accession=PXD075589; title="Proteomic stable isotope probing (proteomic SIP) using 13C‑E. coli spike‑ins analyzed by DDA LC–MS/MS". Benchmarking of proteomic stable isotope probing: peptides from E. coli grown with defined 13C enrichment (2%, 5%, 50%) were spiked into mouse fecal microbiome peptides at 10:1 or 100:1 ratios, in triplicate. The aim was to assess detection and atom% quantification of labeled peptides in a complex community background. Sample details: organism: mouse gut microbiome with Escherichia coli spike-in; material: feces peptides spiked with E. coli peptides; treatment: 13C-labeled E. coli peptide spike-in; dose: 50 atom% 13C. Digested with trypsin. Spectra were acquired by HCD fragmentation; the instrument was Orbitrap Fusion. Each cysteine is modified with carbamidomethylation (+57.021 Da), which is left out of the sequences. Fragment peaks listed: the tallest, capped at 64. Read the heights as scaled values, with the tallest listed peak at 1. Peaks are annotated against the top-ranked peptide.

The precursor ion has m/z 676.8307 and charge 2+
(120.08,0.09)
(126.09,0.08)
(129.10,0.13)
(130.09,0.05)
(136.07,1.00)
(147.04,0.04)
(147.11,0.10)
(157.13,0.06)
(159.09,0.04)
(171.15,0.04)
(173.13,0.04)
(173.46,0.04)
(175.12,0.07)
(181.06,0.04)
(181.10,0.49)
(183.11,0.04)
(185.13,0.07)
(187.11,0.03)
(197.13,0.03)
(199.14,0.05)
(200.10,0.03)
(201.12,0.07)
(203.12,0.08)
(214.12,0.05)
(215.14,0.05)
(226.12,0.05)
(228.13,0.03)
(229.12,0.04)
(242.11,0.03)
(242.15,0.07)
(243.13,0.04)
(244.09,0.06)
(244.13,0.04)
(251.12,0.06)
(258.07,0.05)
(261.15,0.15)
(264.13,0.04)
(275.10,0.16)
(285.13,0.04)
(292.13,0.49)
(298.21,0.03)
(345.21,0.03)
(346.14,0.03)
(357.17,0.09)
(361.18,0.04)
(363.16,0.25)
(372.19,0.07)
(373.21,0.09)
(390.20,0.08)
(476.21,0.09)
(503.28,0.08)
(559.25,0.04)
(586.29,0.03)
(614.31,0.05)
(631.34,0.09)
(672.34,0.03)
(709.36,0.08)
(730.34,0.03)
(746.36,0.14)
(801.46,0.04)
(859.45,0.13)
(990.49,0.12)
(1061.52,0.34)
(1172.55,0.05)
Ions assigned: y1-H2O 129.10, y1-NH3 130.09, imm Y 136.07, y1 147.11, internal QA 200.10, internal LD-CO 201.12, internal LE-CO 215.14, internal LD 229.12, internal QL 242.15, internal LE 243.13, internal DQ 244.09, y2-NH3 244.13, y2 261.15, a2 264.13, b2-NH3 275.10, b2 292.13, b3-NH3 346.14, internal LDQ 357.17, b3 363.16, y3-H2O 372.19, y3 390.20, y4 503.28, y10-H2O++ 586.29, y5-NH3 614.31, y5 631.34, y6 746.36, y7 859.45, y8 990.49, y9 1061.52, y10-NH3 1172.55
Possible sequences:
#1 YQAMLDQLENK | confident, 99%
PTMs: none; Share of listed intensity explained: 65%; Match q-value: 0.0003; Stretches of unproven order: Y1-Q2